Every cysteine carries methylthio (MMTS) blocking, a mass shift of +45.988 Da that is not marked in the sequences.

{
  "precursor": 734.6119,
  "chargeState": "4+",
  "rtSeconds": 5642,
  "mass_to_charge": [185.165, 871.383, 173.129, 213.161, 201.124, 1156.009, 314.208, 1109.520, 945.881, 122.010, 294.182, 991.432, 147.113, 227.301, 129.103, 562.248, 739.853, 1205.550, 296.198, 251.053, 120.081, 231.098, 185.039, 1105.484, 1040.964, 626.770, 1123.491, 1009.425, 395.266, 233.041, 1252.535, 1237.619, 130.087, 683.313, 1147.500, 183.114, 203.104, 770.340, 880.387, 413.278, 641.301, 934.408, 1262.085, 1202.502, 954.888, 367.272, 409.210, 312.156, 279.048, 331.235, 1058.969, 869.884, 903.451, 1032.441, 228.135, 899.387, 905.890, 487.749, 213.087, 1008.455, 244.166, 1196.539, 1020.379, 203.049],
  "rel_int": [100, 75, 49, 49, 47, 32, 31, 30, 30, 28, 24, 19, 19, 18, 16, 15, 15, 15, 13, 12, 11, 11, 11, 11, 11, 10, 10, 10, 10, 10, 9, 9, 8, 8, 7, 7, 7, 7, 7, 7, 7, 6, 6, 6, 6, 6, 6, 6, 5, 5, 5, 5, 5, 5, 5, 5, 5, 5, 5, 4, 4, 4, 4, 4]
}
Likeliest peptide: LVTVIVTEVNETCNHKPLEETMDFK, probability 99%
Mods: only the fixed ones; Elemental formula: C127H207N31O42S3; Theoretical neutral mass: 2934.4177 Da; Neutral mass: 2934.418 Da
Interpreted peaks: 120.081 immonium F; 129.103 y1-H2O; 130.087 y1-NH3; 147.113 y1; 173.129 int VT-CO; 183.114 int VT-H2O; 185.165 a2; 201.124 int VT; 203.104 int TE-CO; 213.087 int TE-H2O; 213.161 b2; 231.098 int TE; 233.041 int TC-H2O; 251.053 int TC; 294.182 y2; 296.198 b3-H2O; 314.208 b3; 395.266 b4-H2O; 409.210 y3; 413.278 b4; 641.301 y5; 770.340 y6; 869.884 y14++; 899.387 y7; 934.408 y15++; 991.432 y16++; 1032.441 y17-NH3++; 1040.964 y17++; 1105.484 y18++; 1109.520 y9; 1147.500 y19-NH3++; 1156.009 y19++; 1196.539 y20-H2O++; 1205.550 y20++; 1237.619 y10; 1262.085 y21++

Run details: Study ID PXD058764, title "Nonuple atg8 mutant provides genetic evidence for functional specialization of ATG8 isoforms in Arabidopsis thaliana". The origin of the sample is Arabidopsis thaliana. Experimental condition: strain: Col-0; material: seedlings, 7-day-old; extract: streptavidin pull-down of biotinylated proteins, on-bead trypsin digest. The sample was digested using trypsin. The spectra come from Orbitrap Exploris 480, and fragmentation was by HCD.